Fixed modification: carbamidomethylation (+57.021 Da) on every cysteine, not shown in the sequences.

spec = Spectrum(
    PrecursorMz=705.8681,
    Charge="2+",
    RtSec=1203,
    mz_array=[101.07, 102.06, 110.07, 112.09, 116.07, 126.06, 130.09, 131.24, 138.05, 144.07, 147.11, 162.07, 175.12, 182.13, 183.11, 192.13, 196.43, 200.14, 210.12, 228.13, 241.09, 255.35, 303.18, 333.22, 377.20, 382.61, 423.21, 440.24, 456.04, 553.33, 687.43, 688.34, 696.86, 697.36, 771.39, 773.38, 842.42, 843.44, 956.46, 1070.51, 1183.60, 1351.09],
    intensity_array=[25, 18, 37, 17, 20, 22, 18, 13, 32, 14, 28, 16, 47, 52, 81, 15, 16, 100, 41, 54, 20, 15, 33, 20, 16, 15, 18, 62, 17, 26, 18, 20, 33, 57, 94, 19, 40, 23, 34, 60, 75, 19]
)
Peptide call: QVLNNASMIHQR
Match confidence: high, 99%
Chemical formula: C58H99N21O18S
Calculated mass: 1409.7198 Da
Precursor mass error: +1.3 ppm
Matched intensity: 62%
Cleavages seen: 9 of 11
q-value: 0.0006
Order not shown by the fragments: Q1-V2, S7-M8
Peak labels:
m/z 175.12: y1
m/z 303.18: y2
m/z 440.24: y3
m/z 553.33: y4
m/z 771.39: y6
m/z 842.42: y7
m/z 956.46: y8
m/z 1070.51: y9
m/z 1183.60: y10
m/z 228.13: b2
m/z 423.21: y3-NH3
m/z 377.20: y6-H2O²⁺
m/z 210.12: b2-H2O
m/z 101.07: a1
m/z 200.14: a2
m/z 696.86: parent-H2O²⁺
m/z 697.36: parent-NH3²⁺
m/z 110.07: immonium H
m/z 112.09: immonium R-NH3

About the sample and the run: Digested with trypsin. Fragmented using HCD.